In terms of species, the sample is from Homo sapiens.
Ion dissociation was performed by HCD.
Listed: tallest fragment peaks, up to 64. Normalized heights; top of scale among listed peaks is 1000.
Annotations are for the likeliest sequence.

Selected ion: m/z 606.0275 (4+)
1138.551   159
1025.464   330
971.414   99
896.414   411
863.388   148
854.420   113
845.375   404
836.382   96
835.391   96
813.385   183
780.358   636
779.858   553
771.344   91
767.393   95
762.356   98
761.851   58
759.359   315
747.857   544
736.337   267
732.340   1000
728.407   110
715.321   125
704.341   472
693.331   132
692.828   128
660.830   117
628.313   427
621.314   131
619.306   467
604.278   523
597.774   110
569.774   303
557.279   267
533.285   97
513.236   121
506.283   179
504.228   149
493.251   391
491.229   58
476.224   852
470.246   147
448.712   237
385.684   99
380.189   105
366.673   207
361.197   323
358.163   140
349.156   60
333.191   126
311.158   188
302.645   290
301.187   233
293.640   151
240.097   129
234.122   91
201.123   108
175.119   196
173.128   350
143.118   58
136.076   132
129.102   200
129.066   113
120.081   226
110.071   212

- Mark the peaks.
  y1 (175.12), y3 (333.19), y4 (470.25), y5 (557.28), y6 (628.31), y7 (759.36), y7++ (380.19), y8 (896.41), y8++ (448.71), y9 (1025.46), y9++ (513.24), y10 (1138.55), y10++ (569.77), y11++ (619.31), y12++ (692.83), y13++ (736.34), y13+++ (491.23), y14++ (779.86), y15++ (845.38), b3 (361.20), b4 (476.22), b5 (604.28), b5++ (302.65), b6 (732.34), b6++ (366.67), b7 (863.39), y9-H2O++ (504.23), y12-CH4SO++ (660.83), y14-CH4SO++ (747.86), y14-NH3++ (771.34), y15-H2O++ (836.38), b5-H2O++ (293.64), b6-NH3 (715.32), b6-NH3++ (358.16), a6 (704.34), a7 (835.39), H immonium (110.07), F immonium (120.08), y12++ isotope (693.33), y14++ isotope (780.36)

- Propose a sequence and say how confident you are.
  #1 RGFDQQMSSM(+15.99)VIEHMASHGTR - 0.99